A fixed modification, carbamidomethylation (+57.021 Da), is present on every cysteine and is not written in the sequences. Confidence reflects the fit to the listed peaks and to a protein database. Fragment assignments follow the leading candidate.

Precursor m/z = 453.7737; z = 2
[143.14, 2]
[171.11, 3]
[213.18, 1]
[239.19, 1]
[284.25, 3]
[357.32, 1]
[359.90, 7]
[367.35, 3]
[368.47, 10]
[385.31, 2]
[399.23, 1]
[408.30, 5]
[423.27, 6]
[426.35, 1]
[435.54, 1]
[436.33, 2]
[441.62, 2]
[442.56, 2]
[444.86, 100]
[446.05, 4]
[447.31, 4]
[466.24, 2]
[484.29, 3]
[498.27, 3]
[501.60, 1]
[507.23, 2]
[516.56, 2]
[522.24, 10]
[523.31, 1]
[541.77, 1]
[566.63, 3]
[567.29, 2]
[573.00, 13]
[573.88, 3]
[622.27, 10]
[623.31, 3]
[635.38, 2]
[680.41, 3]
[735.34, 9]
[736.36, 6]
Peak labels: 444.86 -> p-H2O++; 368.47 -> y6++; 522.24 -> y4; 423.27 -> y3; 171.11 -> b2; 484.29 -> b5; 367.35 -> b4-H2O; 635.38 -> y5; 466.24 -> b5-H2O; 385.31 -> b4; 143.14 -> a2; 523.31 -> y4 isotope
Assignment: LGTIVFTR, probability 99%
Mods: none
Molecular formula: C42H71N11O11
Monoisotopic mass: 905.5335 Da
Error: -0.7 ppm
Intensity explained: 60%

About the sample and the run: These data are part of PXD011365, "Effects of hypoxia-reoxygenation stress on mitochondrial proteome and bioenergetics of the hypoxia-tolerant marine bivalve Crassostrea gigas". Organism: Magallana gigas. Conditions of this sample: material: gill mitochondria; extract: phosphoprotein-enriched mitochondrial proteins. Digested with trypsin. Fragment m/z values are accurate only to about 0.5.